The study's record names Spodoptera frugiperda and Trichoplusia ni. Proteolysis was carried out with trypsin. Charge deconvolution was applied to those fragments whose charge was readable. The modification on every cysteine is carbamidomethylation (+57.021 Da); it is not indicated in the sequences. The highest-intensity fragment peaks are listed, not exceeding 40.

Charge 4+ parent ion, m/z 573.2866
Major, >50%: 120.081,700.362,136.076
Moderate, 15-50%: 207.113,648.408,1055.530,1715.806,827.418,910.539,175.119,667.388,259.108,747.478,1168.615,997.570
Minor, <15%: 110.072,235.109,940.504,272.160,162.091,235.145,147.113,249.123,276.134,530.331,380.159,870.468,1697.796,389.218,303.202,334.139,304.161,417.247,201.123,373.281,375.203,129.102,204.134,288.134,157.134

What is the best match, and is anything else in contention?
  NTNDHQVEALLDICHLLER	secure, 99%

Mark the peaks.
175.119 y1, 304.161 y2, 417.247 y3, 530.331 y4, 667.388 y5, 827.418 y6, 940.504 y7, 1055.530 y8, 1168.615 y9, 110.072 imm H

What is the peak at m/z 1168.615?
m/z 1168.615 is labelled y9, which refers to the last 9 residues (LDICHLLER), charge 1+.